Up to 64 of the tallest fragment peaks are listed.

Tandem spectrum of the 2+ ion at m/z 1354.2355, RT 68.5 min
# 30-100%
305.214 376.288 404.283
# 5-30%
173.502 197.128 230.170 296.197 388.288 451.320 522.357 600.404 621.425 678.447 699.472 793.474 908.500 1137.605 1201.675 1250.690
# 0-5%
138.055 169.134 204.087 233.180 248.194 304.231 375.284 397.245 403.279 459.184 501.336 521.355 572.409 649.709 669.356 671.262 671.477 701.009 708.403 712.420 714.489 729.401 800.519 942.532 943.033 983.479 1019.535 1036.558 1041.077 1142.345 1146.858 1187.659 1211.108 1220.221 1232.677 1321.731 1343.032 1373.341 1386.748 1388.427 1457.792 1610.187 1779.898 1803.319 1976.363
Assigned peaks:
y1 +K[+304.2071]	451.320
y2 +A	522.357
y3 +V	621.425
y4 +G	678.447
y5 +D	793.474
y6 +D	908.500
y7 +Q	1036.558
y8 +T	1137.605
y9 +L	1250.690
y10 +A	1321.731
y15	1779.898
b1 +[+304.2071]-V	404.283
b2 +P	501.336
b3 +V	600.404
b4 +V	699.472
b5 +T	800.519
b9	1187.659
b11 +AQ	1386.748
b12 +A	1457.792
y7-17	1019.535
y9-18	1232.677
a1	376.288
a3	572.409
a4	671.477
internal PV-28	169.134
internal PV	197.128
internal PVV	296.197
internal PVVT	397.245
cleaved tag	305.214
Suggested sequence: [+304.2071]-VPVVTQGSDAQALTQDDGVAK[+304.2071] (high)
Mods: a TMTpro tag on the N-terminus and a TMTpro tag on K21
Error: -4.5 ppm
Backbone bonds with an ion: 17 of 20
Observed mass: 2706.456 Da
Stretches of unproven order: G7-D9, A10-Q11

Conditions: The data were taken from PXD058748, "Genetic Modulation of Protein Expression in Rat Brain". The material is from Rattus norvegicus. Brain proteomes of two parental rat strains and 29 HXB/BXH recombinant inbred strains were profiled by TMT-based proteomics to map genetic regulation of protein expression. Runs are fractions of pooled TMT-labelled samples, so individual strains are mixed within each run. Conditions of this sample: material: whole brain. Digest: trypsin. The instrument was Orbitrap Fusion, and the fragmentation method was HCD.